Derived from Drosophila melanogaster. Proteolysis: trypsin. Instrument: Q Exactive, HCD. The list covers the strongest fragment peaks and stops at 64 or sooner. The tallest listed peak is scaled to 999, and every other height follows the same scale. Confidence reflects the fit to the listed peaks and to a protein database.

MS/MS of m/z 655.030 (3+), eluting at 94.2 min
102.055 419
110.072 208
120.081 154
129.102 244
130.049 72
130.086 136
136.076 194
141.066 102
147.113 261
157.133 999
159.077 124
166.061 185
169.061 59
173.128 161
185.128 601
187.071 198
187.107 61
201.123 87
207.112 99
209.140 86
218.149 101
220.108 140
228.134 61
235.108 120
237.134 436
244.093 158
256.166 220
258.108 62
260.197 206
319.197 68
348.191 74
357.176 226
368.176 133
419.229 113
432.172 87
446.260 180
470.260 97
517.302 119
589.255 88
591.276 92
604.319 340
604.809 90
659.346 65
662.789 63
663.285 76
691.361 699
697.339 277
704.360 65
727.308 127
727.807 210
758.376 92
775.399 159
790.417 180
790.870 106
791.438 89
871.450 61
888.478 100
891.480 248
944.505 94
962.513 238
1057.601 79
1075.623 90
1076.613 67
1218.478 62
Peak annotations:
102.06,imm. E
129.10,y1-H2O
130.09,y1-NH3
136.08,imm. Y
141.07,int(SA-H2O)
147.11,y1
157.13,a2
159.08,int(SA)
169.06,int(GE-H2O)
173.13,int(TV-CO)
185.13,b2
187.07,int(GE)
187.11,int(VS)
201.12,int(TV)
207.11,int(AY-CO)
228.13,int(LN)
235.11,int(AY)
244.09,int(NE)
256.17,b3
258.11,int(AGE)
260.20,y2
348.19,int(IAY)
357.18,int(LNE)
419.23,b4
446.26,y4
470.26,int(LNEL)
517.30,y5
691.36,y7
758.38,b7-NH3
775.40,b7
871.45,b8-NH3
888.48,b8
891.48,y9
944.51,y10-H2O
962.51,y10
Sequence: AIAYLNELLATVSSAGEIK
Confidence in the match: confident, 99%
Competing matches: -
Mods: none; Chemical formula: C88H147N21O29; Explained intensity: 65%; Backbone bonds with an ion: 12 of 18; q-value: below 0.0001; Neutral mass: 1962.068 Da; Order not fixed by the main ion series: A1-I2, L5-E7, T11-V12, G16-E17